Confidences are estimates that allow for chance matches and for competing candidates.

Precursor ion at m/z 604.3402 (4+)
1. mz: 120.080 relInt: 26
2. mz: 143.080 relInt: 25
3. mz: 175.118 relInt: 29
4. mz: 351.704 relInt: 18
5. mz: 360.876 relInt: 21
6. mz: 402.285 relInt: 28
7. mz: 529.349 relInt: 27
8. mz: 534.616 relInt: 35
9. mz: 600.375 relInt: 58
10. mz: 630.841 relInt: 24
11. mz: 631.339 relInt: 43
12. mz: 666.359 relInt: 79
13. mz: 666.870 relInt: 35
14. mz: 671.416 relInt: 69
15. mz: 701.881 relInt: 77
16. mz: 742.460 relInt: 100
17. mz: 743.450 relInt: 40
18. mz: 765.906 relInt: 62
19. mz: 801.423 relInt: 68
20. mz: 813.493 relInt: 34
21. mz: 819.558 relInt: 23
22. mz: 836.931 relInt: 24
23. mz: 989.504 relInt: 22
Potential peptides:
1) KQQQLLHQQQAAQAAAAAQLLR 0.90
Modified residues: none | Elemental formula: C103H176N36O31 | Theoretical neutral mass: 2413.3302 Da | Error: +0.6 ppm | Intensity explained: 76% | Protein match: MOG interacting and ectopic P-granules protein 1 (mep-1, Q21502) | Observed mass: 2413.332 Da | Order taken from the database: K1-Q10, Q19-L21
Peak assignments:
120.080: b2-H2O^2
143.080: int(AA)
175.118: y1
529.349: y4
534.616: b14^3
600.375: y5
630.841: b10^2
666.359: b11^2
671.416: y6
701.881: b12^2
742.460: y7
765.906: b13^2
801.423: b14^2
813.493: y8
836.931: b15^2

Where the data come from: Derived from Caenorhabditis elegans. Recorded for this sample: material: embryos; treatment: heat stress (26 °C); extract: GFP-Trap immunoprecipitation. The peptides come from proteins digested with trypsin. The fragmentation method was HCD, and the measurements were made on Orbitrap Exploris 480.